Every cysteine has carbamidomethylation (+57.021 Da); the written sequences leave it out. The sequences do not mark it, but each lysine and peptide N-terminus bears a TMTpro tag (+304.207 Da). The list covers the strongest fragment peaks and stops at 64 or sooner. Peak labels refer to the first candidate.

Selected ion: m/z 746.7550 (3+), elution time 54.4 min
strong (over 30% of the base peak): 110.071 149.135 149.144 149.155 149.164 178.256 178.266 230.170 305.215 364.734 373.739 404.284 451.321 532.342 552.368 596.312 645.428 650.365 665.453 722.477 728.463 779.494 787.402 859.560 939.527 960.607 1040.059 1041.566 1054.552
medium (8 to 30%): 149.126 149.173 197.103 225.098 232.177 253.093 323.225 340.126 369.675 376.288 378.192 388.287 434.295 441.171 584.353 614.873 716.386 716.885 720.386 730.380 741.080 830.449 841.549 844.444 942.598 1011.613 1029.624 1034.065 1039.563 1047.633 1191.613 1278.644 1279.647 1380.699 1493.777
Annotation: 110.071 is imm. H, 451.321 is y1, 404.284 is b1, 552.368 is y2, 939.527 is y6, 532.342 is b2, 645.428 is b3, 1054.552 is y7, 779.494 is y5, 650.365 is b9 2+, 859.560 is b5, 722.477 is y4, 728.463 is b4-H2O, 787.402 is b12 2+, 305.215 is intact tag, 596.312 is y8 2+, 960.607 is b6, 665.453 is y3, 1029.624 is b7-H2O, 376.288 is a1, 1047.633 is b7, 841.549 is b5-H2O, 253.093 is internal HD, 340.126 is internal SHD, 942.598 is b6-H2O, 1191.613 is y8, 225.098 is internal SH, 441.171 is internal TSHD, 730.380 is b10 2+, 197.103 is internal SH-CO, 434.295 is y1-NH3, 1278.644 is y9, 741.080 is parent-NH3 3+
Likeliest peptide: VQITLTSHDCGGLTK
Conf.: 0.99
Formula: C84[13C]14H166N22[15N]4O30S; Theoretical neutral mass: 2237.2335 Da; Mass error: +4.3 ppm; Matched intensity: 65%; Bond coverage: 13 of 14; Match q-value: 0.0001; Observed mass: 2237.243 Da

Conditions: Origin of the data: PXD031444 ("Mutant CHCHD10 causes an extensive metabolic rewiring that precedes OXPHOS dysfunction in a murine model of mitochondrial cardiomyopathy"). Source species: Mus musculus. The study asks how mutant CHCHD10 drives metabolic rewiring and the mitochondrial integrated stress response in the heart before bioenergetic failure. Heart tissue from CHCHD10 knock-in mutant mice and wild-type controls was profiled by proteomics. Sample conditions: material: heart. The protease here was trypsin. Acquired on Orbitrap Fusion Lumos with HCD.